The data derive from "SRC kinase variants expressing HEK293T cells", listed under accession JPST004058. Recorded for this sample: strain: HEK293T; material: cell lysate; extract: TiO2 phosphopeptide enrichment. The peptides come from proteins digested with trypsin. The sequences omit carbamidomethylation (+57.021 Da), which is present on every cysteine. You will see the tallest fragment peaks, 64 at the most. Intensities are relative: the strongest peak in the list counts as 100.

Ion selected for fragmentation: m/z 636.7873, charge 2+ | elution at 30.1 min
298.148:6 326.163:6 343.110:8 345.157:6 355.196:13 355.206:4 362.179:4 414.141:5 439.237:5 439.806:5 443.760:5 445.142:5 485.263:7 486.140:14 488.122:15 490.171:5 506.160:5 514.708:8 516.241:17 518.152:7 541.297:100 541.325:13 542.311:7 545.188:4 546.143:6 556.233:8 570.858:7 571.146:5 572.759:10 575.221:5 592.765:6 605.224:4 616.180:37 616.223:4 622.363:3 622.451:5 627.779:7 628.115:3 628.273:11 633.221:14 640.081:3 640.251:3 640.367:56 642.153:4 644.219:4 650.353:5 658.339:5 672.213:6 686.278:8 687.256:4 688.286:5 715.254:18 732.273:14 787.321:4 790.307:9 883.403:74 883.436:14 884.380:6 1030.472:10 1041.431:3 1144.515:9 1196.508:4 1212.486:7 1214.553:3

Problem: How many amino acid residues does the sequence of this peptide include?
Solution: It has 11 residues.

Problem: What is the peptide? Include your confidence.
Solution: AGNFY[Phospho]VPAEPK
Probability correct: 99%

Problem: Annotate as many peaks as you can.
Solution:
- y3-H2O, 355.20
- y5, 541.30
- y9 2+, 572.76
- y10-NH3 2+, 592.77
- b5-NH3, 616.18
- y6-H2O, 622.36
- parent-H2O 2+, 627.78
- parent-NH3 2+, 628.27
- y6, 640.37
- b6-NH3, 715.25
- b6, 732.27
- y7, 883.40
- y8, 1030.47
- y9, 1144.52

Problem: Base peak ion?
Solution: m/z 541.297 is due to y5, that is, the last 5 residues (PAEPK), charge 1+.